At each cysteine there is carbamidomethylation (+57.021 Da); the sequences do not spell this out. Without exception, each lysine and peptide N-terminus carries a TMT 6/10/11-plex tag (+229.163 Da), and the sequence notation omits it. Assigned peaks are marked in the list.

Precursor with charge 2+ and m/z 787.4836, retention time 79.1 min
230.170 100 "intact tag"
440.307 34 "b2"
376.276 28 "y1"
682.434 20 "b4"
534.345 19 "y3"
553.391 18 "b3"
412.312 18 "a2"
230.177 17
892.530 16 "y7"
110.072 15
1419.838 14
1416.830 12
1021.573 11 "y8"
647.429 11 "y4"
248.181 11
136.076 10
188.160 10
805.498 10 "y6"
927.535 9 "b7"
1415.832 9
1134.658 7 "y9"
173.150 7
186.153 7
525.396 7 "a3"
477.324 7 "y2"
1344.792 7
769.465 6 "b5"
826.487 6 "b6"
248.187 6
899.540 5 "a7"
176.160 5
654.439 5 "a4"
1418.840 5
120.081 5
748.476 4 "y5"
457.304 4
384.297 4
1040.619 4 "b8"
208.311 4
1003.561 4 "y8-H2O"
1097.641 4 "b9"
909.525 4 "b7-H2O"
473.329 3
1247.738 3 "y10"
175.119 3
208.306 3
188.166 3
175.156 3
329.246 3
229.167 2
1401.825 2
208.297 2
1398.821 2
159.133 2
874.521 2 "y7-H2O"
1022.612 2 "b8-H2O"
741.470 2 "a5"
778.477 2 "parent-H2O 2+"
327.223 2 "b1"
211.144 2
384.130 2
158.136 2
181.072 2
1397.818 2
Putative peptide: PLLESGTLGTK
Assignment confidence: near certain, 99%
Mods: only the fixed ones
Formula: C65[13C]8H126N14[15N]2O21
Error: +2.2 ppm
Precursor neutral mass: 1572.953 Da
Order taken from the database: none

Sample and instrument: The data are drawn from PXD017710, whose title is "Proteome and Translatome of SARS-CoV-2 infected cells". Derived from Homo sapiens. The sample: run type: fraction series; material: cells; fraction: 6. Cleaved with trypsin. Spectra from Q Exactive HF, fragmentation method HCD.